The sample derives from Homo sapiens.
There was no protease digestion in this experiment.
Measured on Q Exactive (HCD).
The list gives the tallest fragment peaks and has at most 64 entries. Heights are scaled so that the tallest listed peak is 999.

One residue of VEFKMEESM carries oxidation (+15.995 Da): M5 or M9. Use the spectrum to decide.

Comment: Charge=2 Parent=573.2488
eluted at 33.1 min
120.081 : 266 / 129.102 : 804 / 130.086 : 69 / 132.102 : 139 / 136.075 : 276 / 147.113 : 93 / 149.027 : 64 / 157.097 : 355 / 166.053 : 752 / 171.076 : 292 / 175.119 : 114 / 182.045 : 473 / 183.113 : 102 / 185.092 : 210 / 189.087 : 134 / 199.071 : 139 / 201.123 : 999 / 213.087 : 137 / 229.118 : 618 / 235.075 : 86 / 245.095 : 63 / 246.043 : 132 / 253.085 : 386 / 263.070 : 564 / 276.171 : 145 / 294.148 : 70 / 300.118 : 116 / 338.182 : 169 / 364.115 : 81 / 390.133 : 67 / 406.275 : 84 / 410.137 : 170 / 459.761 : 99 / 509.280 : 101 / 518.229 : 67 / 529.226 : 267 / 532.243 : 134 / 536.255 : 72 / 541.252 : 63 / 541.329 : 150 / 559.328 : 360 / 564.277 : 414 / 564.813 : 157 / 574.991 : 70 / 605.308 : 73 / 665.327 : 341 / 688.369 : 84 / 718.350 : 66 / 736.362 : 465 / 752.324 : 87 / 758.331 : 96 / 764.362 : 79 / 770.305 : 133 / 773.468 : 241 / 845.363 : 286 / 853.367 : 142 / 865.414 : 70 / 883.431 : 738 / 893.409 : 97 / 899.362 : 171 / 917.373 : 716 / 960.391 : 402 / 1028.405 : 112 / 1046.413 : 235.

A fit to y1 at 166.053, y2 at 253.085 and b7 at 893.409 is obtained with M9 and not with M5. The site of modification is M9; the peptide is VEFKMEESM(+15.99).

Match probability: 99%
What each peak is: Imm-F at 120.081 | y1 at 166.053 | y2-CH4SO at 189.087 | a2 at 201.123 | b2 at 229.118 | y2-H2O at 235.075 | y2 at 253.085 | y3-H2O at 364.115 | internal MEE at 390.133 | internal KMEE at 518.229 | internal EFKM at 536.255 | b6 at 764.362 | y6 at 770.305 | a7 at 865.414 | b7 at 893.409 | y7-H2O at 899.362 | y7 at 917.373 | y8-H2O at 1028.405 | y8 at 1046.413